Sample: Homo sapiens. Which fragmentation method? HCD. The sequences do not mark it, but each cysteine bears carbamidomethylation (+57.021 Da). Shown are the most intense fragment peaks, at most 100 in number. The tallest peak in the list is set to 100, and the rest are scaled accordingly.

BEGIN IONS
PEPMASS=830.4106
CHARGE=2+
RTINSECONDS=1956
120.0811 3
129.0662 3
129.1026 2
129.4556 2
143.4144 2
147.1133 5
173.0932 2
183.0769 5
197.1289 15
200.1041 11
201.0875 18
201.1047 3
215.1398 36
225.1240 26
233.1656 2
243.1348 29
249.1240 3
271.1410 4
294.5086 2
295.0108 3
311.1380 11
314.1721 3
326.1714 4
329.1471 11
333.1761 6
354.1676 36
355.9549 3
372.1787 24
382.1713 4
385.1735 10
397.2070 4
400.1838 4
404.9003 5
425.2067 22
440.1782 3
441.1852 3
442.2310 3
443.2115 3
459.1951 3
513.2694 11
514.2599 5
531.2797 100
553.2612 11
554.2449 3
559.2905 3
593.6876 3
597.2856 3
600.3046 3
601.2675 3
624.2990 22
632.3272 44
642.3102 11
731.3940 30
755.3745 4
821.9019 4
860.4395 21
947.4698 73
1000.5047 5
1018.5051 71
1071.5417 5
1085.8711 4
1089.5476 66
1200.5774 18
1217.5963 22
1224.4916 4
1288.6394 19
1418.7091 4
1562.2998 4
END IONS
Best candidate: ELEAQAASEVTPTGEK
Match probability: 99%
Close rivals: nothing close
Molecular formula: C69H114N18O29
Intensity explained: 89%
From protein: Homer protein homolog 3 (HOMER3, Q9NSC5)
Protein's organism: Homo sapiens
Order taken from the database: E1-L2, P12-T13, G14-E15
Peak identities:
129.1026	y1-H2O
147.1133	y1
173.0932	internal EA-CO
183.0769	internal EA-H2O
200.1041	internal AQ
201.0875	internal EA
215.1398	a2
225.1240	b2-H2O
243.1348	b2
271.1410	internal AQA
311.1380	internal EAQ-H2O
314.1721	internal LEA
329.1471	internal EAQ
333.1761	y3
354.1676	b3-H2O
372.1787	b3
385.1735	internal PTGE
400.1838	internal EAQA
425.2067	b4-H2O
442.2310	internal LEAQ
443.2115	b4
513.2694	y5-H2O
531.2797	y5
553.2612	b5-H2O
554.2449	b5-NH3
600.3046	y12-H2O(2+)
624.2990	b6-H2O
632.3272	y6
642.3102	b6
731.3940	y7
821.9019	p-NH3(2+)
860.4395	y8
947.4698	y9
1000.5047	y10-H2O
1018.5051	y10
1071.5417	y11-H2O
1089.5476	y11
1200.5774	y12-NH3
1217.5963	y12
1288.6394	y13